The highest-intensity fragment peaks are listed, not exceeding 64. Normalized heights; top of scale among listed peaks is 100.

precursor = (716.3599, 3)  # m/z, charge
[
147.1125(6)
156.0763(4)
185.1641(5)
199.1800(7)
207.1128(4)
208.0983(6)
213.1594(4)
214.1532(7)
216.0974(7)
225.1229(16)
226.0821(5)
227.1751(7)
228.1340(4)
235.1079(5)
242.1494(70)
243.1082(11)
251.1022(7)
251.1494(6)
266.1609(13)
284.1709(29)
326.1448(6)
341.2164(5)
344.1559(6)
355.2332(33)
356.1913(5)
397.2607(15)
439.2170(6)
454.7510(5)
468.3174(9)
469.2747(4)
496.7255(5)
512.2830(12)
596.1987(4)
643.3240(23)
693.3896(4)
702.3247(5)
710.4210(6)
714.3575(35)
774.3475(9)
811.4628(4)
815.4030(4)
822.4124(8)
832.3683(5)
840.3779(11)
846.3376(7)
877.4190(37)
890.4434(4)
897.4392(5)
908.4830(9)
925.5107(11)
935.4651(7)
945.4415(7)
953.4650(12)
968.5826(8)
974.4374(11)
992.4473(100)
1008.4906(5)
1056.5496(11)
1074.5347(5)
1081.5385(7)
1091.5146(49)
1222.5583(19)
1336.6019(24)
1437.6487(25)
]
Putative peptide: IQLLNQTNMVDYAMDIHK
Estimated probability: 99%
Modifications: none; Chemical formula: C93H151N25O29S2; Share of listed intensity explained: 86%; Backbone bonds with an ion: 15 of 17; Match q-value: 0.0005; Source protein: Eukaryotic translation initiation factor 3 subunit E (TIF3E1, Q9C5Z3); Residues: 46-63; Precursor neutral mass: 2146.058 Da; Order not fixed by the main ion series: I1-Q2, N5-Q6
Marked peaks: {"992.4473": "y(8)", "242.1494": "b(2)", "1091.5146": "y(9)", "877.4190": "y(7)", "714.3575": "y(6)", "355.2332": "b(3)", "284.1709": "y(2)", "1437.6487": "y(12)", "1336.6019": "y(11)", "643.3240": "y(5)", "1222.5583": "y(10)", "225.1229": "b(2)-NH3", "397.2607": "y(3)", "266.1609": "y(2)-H2O", "953.4650": "y(16)++", "512.2830": "y(4)", "925.5107": "b(8)", "840.3779": "y(14)++", "974.4374": "y(8)-H2O", "1056.5496": "b(9)", "243.1082": "NQ internal", "908.4830": "b(8)-NH3", "774.3475": "y(13)-H2O++", "468.3174": "b(4)", "214.1532": "a(2)", "216.0974": "TN internal", "199.1800": "LL-CO internal", "227.1751": "LL internal", "710.4210": "b(6)", "147.1125": "y(1)", "326.1448": "NQT-H2O internal", "251.1494": "IH internal", "344.1559": "NQT internal", "439.2170": "y(7)++", "356.1913": "LNQ internal", "341.2164": "LLN internal", "1008.4906": "y(17)-H2O++", "235.1079": "YA internal", "496.7255": "y(8)++", "228.1340": "LN internal", "207.1128": "YA-CO internal", "693.3896": "b(6)-NH3", "469.2747": "QLLN internal", "811.4628": "b(7)"}

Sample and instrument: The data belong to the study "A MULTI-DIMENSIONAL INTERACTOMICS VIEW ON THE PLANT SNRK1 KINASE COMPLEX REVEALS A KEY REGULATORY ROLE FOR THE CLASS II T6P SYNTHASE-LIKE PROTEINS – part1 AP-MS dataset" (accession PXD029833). The sample material stems from Arabidopsis thaliana. Peptides were produced with trypsin as the protease.